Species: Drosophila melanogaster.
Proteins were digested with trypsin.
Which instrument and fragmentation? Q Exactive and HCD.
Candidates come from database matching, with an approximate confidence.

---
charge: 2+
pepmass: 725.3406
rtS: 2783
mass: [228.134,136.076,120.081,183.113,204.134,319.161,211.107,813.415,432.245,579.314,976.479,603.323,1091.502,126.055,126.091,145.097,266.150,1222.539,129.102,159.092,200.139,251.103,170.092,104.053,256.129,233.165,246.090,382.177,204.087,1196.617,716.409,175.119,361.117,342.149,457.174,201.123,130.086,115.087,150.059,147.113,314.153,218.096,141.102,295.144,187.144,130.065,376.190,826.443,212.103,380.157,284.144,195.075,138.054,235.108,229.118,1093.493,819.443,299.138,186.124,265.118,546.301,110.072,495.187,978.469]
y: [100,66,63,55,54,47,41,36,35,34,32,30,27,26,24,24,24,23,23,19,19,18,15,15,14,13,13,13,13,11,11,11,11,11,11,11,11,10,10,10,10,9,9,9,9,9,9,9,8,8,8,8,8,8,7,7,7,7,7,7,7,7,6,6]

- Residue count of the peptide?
  Residue count: 12.

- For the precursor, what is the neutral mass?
  M = (m/z − 1.00728) × 2 = 1448.667 Da.

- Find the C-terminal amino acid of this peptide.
  The residue is lysine (K).

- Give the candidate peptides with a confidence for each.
  1. LNMDYSFFLDGK	99%

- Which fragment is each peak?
    104.053 M immonium
  120.081 F immonium
  129.102 y1-H2O
  130.086 y1-NH3
  136.076 Y immonium
  147.113 y1
  186.124 y2-H2O
  200.139 a2
  201.123 internal LD-CO
  204.134 y2
  211.107 b2-NH3
  218.096 internal NM-CO
  228.134 b2
  229.118 internal LD
  235.108 internal SF
  246.090 internal NM
  251.103 internal YS
  295.144 internal FF
  319.161 y3
  342.149 b3-NH3
  361.117 internal NMD
  376.190 internal FLD
  382.177 internal SFF
  432.245 y4
  457.174 b4-NH3
  579.314 y5
  813.415 y7
  976.479 y8
  1091.502 y9
  1222.539 y10

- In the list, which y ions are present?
  y1, y2, y3, y4, y5, y7, y8, y9 and y10.

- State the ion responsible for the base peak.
  You are looking at b2 at m/z 228.134, which corresponds to the first 2 residues (LN), charge 1+.